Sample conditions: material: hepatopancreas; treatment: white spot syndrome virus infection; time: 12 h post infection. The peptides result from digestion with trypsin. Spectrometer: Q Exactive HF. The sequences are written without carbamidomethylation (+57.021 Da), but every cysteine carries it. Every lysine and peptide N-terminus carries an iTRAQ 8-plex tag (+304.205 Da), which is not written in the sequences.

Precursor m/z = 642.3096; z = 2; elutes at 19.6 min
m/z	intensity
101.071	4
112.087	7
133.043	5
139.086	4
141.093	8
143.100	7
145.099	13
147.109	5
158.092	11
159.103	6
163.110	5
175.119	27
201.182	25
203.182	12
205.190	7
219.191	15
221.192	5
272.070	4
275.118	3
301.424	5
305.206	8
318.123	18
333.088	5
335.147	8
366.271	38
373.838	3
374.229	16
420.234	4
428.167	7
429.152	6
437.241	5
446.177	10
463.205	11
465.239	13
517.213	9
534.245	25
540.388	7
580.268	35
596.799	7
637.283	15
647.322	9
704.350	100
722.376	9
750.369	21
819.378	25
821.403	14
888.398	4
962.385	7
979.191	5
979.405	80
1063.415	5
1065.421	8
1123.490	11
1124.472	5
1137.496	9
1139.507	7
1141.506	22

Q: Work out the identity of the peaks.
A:
- 175.119: y1+ +R
- 335.147: y2+ +C
- 463.205: y3+ +Q
- 534.245: y4+ +A
- 647.322: y5+ +L
- 704.350: y6+ +G
- 819.378: y7+ +D
- 465.239: b1+ +C
- 580.268: b2+ +D
- 637.283: b3+ +G
- 750.369: b4+ +L
- 821.403: b5+ +A
- 158.092: y1-NH3+
- 318.123: y2-NH3+
- 446.177: y3-NH3+
- 517.213: y4-NH3+
- 437.241: a1+
- 722.376: a4+
- 101.071: Q immonium
- 112.087: R-NH3 immonium
- 133.043: C(cam) immonium

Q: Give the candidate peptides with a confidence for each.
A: CDGLAQCR (confidence 0.99)

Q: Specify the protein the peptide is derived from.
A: Putative basement membrane-specific heparan sulfate proteoglycan core protein isoform X13 (C7M84_008384, A0A423T9T3), residues 138 to 145.

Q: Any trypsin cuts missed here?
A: There are none.